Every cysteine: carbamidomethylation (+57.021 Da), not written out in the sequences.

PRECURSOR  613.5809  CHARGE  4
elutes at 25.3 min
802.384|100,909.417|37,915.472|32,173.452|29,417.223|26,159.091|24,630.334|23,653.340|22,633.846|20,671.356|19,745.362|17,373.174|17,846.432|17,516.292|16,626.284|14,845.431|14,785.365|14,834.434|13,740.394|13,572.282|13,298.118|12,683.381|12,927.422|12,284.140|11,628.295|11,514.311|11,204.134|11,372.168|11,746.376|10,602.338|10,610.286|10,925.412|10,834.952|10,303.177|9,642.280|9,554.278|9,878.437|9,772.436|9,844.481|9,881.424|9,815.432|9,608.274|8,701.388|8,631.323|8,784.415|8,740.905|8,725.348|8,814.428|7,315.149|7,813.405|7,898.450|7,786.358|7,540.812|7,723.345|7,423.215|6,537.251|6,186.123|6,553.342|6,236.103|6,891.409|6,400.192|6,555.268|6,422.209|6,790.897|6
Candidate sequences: {"YAHLSVISTNVGEHVNKGDLIGK": 0.90}
Molecular formula: C108H175N31O34
Calculated mass: 2450.2918 Da
Precursor mass error: +1.1 ppm
Matched intensity: 21%
From protein: Peptidase, M23 family (HMPREF0397_0565, D5RBI0)
Residues: 320-342
Species: Fusobacterium nucleatum
Order not shown by the fragments: Y1-H3, L4-S5, S8-T9, G12-E13, H14-V15, N16-I21, G22-K23
What each peak is: 186.123 y2-H2O; 204.134 y2; 372.168 b3; 540.812 y10++; 554.278 b5-H2O; 572.282 b5; 633.846 y12++; 653.340 b6-H2O; 671.356 b6; 683.381 y13++; 740.394 y14++; 746.376 b14-NH3++; 834.434 y16++; 844.481 y8

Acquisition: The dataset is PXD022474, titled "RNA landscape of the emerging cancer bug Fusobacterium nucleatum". Species: Fusobacterium nucleatum subsp. nucleatum ATCC 23726. Sample details: strain: ATCC 23726. Protein cleavage by trypsin. Instrument and fragmentation method: Orbitrap Fusion, HCD.